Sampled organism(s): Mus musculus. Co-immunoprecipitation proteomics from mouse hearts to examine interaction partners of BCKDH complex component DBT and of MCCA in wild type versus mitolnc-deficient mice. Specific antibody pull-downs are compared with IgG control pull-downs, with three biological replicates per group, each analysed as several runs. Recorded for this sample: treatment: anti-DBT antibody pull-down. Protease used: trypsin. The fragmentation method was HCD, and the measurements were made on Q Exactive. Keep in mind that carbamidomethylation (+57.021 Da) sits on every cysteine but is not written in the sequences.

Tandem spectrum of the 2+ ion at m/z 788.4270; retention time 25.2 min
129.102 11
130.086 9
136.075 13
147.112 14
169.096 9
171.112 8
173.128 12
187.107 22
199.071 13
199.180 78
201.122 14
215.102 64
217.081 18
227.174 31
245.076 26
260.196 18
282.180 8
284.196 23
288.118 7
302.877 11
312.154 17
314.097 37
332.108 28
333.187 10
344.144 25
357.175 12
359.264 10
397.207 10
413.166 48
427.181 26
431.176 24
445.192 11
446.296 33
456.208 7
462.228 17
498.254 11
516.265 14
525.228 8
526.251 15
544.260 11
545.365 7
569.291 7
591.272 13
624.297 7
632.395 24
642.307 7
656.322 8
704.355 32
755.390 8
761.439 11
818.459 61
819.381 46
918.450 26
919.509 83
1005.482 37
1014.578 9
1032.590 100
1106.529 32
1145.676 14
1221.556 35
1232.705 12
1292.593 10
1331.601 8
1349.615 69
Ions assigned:
- 129.102: y1-H2O
- 130.086: y1-NH3
- 147.112: y1
- 173.128: int(SI-CO)
- 187.107: a2
- 199.071: int(Q[Deamidated]S-H2O)
- 199.180: int(IL-CO)
- 201.122: int(SI)
- 215.102: b2
- 217.081: int(Q[Deamidated]S)
- 227.174: int(IL)
- 245.076: int(DQ[Deamidated])
- 260.196: y2
- 288.118: int(TGE)
- 314.097: int(DQ[Deamidated]S-H2O)
- 332.108: int(DQ[Deamidated]S)
- 344.144: b3
- 359.264: y3
- 413.166: b4-H2O
- 431.176: b4
- 445.192: int(DQ[Deamidated]SI)
- 446.296: y4
- 516.265: a5
- 526.251: b5-H2O
- 544.260: b5
- 545.365: y5
- 632.395: y6
- 761.439: y7
- 818.459: y8
- 919.509: y9
- 1014.578: y10-H2O
- 1032.590: y10
- 1145.676: y11
- 1232.705: y12
Rank 1: VDQ[Deamidated]SILTGESVSVIK (99%)
Formula: C68H118N16O26
Monoisotopic mass: 1574.8403 Da
Mass error: -0.6 ppm
Matched intensity: 63%
Cleavages seen: 13 of 14
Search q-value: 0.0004
Neutral mass: 1574.839 Da
Order taken from the database: V1-D2